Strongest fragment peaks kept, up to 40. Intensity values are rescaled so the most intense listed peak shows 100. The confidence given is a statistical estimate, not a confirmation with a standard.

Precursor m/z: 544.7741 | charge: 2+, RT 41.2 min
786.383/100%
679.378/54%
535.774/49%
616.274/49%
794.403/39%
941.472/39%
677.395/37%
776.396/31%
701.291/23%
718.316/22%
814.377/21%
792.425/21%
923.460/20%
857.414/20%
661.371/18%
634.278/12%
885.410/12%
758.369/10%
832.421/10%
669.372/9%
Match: FFDPLGLAGK and an aluminium ion in place of three protons (+23.958 Da), position not fixed by the fragments (probable, 90%)
Fragment ions: 786.383 (a7) | 535.774 (precursor-18^2) | 794.403 (y8) | 941.472 (y9) | 776.396 (y8-18) | 701.291 (b6) | 814.377 (b7) | 923.460 (y9-18) | 857.414 (a8) | 885.410 (b8)

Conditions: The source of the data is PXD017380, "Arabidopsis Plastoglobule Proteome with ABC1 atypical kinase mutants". Origin (species): Arabidopsis thaliana. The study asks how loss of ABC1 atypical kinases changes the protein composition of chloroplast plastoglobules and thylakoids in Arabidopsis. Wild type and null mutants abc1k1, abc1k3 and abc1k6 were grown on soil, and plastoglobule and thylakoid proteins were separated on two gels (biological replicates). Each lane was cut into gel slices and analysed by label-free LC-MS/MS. Sample conditions: strain: Col-0; time: 2.5 weeks growth; medium: soil, 16 hour photoperiod. Proteins were proteolysed with trypsin. The experiment used Q Exactive as its mass spectrometer.